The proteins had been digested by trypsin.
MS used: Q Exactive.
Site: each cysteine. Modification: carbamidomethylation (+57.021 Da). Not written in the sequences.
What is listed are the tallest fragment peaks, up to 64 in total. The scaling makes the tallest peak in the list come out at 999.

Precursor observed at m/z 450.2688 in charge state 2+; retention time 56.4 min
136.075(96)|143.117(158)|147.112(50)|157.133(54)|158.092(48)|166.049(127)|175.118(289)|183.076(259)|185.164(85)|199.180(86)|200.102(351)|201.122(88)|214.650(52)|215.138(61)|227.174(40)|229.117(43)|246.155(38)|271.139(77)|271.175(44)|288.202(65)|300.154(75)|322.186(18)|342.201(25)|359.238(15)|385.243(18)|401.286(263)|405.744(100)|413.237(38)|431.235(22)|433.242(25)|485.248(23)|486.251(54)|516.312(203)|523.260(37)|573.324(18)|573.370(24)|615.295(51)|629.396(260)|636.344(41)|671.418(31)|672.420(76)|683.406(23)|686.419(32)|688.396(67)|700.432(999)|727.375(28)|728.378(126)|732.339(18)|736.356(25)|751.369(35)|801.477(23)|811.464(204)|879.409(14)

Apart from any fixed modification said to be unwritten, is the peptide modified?
Modifications to report: none.

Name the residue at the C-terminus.
The residue is arginine (R).

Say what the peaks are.
175.118  y1
288.202  y2
401.286  y3
516.312  y4
629.396  y5
700.432  y6
200.102  b2
271.139  b3
158.092  y1-NH3
271.175  y2-NH3
683.406  y6-NH3
811.464  y7-NH3
405.744  y7-H2O²⁺
183.076  b2-NH3
199.180  internal LL-CO
201.122  internal LD-CO
227.174  internal LL
229.117  internal LD
300.154  internal ALD
342.201  internal LDL
413.237  internal ALDL

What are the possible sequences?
{"AQALDLLR": "99%"}

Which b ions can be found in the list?
b2 and b3.

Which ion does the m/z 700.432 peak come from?
Peak at m/z 700.432, assigned y6: the last 6 residues (ALDLLR), charge 1+.

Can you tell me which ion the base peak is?
m/z 700.432 is due to y6, that is, the last 6 residues (ALDLLR), charge 1+.

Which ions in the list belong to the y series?
y1, y2, y3, y4, y5 and y6.